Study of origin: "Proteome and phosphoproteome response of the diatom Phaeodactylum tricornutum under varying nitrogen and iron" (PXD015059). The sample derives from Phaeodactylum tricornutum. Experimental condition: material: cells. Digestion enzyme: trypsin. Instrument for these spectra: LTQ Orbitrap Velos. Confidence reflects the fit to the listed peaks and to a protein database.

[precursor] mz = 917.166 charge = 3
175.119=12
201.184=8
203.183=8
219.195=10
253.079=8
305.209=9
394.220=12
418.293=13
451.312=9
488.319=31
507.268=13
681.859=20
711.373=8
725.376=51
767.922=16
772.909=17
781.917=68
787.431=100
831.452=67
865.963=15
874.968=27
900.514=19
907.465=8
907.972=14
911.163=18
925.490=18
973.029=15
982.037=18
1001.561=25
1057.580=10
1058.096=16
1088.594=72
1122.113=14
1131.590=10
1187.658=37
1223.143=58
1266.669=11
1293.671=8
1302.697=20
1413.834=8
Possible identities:
1) [iTRAQ8plex]-SDELRETINSLVSTLPSDILSR	very strong
Mods: an iTRAQ 8-plex tag on the N-terminus
Formula: C110[13C]7H201N32[15N]O42
Explained intensity: 75%
Bond coverage: 11 of 21
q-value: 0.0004
Protein's organism: Phaeodactylum tricornutum
Order not fixed by the main ion series: S1-D2, L4-N9, P16-D18, I19-S21
Fragment assignments: 175.12 y1 | 394.22 y7^2 | 488.32 y4 | 507.27 b2 | 681.86 b9^2 | 725.38 b10^2 | 772.91 b11-H2O^2 | 781.92 b11^2 | 787.43 y7 | 831.45 b12^2 | 865.96 b13-H2O^2 | 874.97 b13^2 | 900.51 y8 | 911.16 precursor-H2O^3 | 925.49 b14^2 | 973.03 b15-H2O^2 | 982.04 b15^2 | 1001.56 y9 | 1057.58 y19^2 | 1088.59 y10 | 1122.11 y20^2 | 1131.59 b18^2 | 1187.66 y11